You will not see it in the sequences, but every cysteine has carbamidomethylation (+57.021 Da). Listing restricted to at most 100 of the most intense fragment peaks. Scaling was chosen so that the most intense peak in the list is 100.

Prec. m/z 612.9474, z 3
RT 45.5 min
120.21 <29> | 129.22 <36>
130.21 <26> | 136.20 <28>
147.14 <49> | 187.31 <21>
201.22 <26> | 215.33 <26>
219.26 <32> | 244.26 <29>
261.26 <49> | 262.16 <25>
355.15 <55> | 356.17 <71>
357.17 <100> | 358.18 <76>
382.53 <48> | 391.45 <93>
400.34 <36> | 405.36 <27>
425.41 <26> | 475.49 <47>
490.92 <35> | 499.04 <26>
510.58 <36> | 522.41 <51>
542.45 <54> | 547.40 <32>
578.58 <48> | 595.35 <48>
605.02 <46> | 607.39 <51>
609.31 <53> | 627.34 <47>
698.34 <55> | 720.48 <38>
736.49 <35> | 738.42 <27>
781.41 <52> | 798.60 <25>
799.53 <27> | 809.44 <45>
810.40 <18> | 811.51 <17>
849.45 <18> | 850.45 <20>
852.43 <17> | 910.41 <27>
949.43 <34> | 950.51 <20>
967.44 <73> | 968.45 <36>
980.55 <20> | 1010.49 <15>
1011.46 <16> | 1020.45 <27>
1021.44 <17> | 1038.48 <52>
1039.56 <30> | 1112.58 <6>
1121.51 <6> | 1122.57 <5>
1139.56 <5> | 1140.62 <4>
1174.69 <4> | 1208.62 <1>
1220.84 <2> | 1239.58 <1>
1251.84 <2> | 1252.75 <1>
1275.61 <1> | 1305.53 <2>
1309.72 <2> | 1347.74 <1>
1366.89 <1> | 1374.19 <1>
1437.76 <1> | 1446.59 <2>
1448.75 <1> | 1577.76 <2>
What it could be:
1. [Acetyl]-GHYLNATAGTCEEMIK (about even)
2. [Acetyl]-GHYLNATAGTCEEMLK (about even)
Peaks accounted for (best match): 147.14 y1+, 809.44 y6+, 405.36 y6++, 910.41 y7+, 967.44 y8+, 1038.48 y9+, 1139.56 y10+, 1437.76 y13+, 627.34 b5+, 698.34 b6+, 799.53 b7+, 400.34 b7++, 1446.59 b13+, 1577.76 b14+, 129.22 y1-H2O+, 1020.45 y9-H2O+, 1121.51 y10-H2O+, 609.31 b5-H2O+, 781.41 b7-H2O+, 852.43 b8-H2O+, 1010.49 b10-H2O+, 1011.46 b10-NH3+, 136.20 immonium Y, 810.40 y6+ 13C, 968.45 y8+ 13C, 1021.44 y9-H2O+ 13C, 1039.56 y9+ 13C, 1122.57 y10-H2O+ 13C

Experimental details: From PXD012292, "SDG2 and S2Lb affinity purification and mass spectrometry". The sample derives from Arabidopsis thaliana. Experimental condition: material: seedlings; time: 10 days old. Enzyme used for proteolysis: trypsin. Analysis was carried out on Orbitrap Fusion. Expect fragment mass errors of up to 0.5 m/z.